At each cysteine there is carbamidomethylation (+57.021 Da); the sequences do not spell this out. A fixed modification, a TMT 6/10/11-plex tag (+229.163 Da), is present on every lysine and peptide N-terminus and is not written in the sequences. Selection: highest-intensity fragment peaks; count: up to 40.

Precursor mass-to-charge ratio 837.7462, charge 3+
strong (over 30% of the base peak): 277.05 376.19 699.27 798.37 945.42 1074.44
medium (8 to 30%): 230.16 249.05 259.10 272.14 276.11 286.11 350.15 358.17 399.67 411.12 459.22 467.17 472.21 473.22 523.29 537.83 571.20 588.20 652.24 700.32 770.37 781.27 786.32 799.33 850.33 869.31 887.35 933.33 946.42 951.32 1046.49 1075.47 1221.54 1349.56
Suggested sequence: QNVQVFEFQLTS(+79.97)EEM(+15.99)K
How sure: 0.75
Runners-up: QNVQVFEFQLT(+79.97)SEEM(+15.99)K (0.20)
Observed mass: 2510.217 Da
Labelled peaks for the leading candidate:
286.11 → b3²⁺
350.15 → b4²⁺
358.17 → b1
376.19 → y1
399.67 → b5²⁺
472.21 → b2
473.22 → b6²⁺
523.29 → y2
537.83 → b7²⁺
571.20 → b3
652.24 → y3
699.27 → b4
700.32 → b4 isotope
770.37 → a5
781.27 → y4
798.37 → b5
799.33 → b5 isotope
850.33 → y5-H3PO4
945.42 → b6
946.42 → b6 isotope
951.32 → y6-H3PO4
1046.49 → a7
1074.44 → b7
1075.47 → b7 isotope
1221.54 → b8
1349.56 → b9

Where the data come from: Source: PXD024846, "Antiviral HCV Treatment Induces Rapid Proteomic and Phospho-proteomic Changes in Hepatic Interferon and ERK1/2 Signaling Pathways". Taxon: Homo sapiens. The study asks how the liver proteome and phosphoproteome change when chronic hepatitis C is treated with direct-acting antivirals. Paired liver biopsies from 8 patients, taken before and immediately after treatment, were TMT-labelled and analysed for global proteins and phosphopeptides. Sample details: material: liver biopsy; clinical group: chronic hepatitis C virus infection; treatment: before and after direct-acting antiviral therapy mixed in TMT plex. Run on Orbitrap Fusion. Fragment tolerance: 0.5 m/z.